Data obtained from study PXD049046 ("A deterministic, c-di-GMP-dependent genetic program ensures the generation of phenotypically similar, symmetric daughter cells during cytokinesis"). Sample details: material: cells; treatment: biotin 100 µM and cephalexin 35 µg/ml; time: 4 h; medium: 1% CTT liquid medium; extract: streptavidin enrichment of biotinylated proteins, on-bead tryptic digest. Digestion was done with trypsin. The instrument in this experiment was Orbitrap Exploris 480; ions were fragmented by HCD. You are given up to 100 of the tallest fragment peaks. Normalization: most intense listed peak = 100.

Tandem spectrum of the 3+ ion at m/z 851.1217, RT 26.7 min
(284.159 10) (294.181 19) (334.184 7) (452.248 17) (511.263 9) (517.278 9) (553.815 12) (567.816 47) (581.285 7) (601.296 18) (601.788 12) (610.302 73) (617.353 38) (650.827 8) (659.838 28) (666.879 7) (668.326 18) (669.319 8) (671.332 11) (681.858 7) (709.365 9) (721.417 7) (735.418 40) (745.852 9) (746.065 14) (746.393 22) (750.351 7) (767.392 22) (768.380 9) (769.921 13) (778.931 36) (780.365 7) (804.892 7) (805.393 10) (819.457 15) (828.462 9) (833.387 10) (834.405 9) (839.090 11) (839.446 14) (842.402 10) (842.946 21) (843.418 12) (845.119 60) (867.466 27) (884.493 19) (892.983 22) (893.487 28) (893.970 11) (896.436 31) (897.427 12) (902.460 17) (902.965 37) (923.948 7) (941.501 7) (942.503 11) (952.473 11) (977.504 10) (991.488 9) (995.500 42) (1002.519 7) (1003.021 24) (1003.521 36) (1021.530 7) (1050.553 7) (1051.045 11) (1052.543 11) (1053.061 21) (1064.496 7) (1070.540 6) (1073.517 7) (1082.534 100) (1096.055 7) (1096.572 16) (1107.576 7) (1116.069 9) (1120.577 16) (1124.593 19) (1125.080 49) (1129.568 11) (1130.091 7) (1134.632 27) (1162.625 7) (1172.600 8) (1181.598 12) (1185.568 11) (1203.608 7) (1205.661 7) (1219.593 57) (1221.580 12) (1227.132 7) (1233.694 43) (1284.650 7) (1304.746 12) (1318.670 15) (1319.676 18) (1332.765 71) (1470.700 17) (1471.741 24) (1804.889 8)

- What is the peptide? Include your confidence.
  #1 VTDAQRPVPGLVVHSVEVSEGTFK (prob. 99%)

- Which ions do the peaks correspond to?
  y2 (294.18), y4 (452.25), b11 2+ (567.82), y5 (581.29), y11-H2O 2+ (601.30), y11-NH3 2+ (601.79), y11 2+ (610.30), b12 2+ (617.35), y12-H2O 2+ (650.83), y12 2+ (659.84), b13 2+ (666.88), y6 (668.33), y13 2+ (709.37), b14 2+ (735.42), y7 (767.39), b15-H2O 2+ (769.92), b15 2+ (778.93), b16-H2O 2+ (819.46), b16 2+ (828.46), y16 2+ (842.95), p-H2O 3+ (845.12), b8 (867.47), b17 2+ (892.98), b17 2+ isotope (893.49), y8 (896.44), b18 2+ (942.50), y9-H2O (977.50), y9 (995.50), b10-H2O (1003.52), b10 (1021.53), b20 2+ (1050.55), b20 2+ isotope (1051.05), b21-NH3 2+ (1070.54), y10 (1082.53), b22-H2O 2+ (1120.58), b11 (1134.63), y11 (1219.59), b12 (1233.69), y12 (1318.67), y12 isotope (1319.68), b13 (1332.77)

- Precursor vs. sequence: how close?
  The m/z should be 851.1220 in theory, so the error is -0.4 ppm.

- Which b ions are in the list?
  b8, b10, b11, b12, b13, b14, b15, b16, b17, b18 and b20.

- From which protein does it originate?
  Alanine--tRNA ligase (alaS, Q1D084), residues 540 to 563.

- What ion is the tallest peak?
  The peak at m/z 1082.534 is y10: the last 10 residues (SVEVSEGTFK), charge 1+.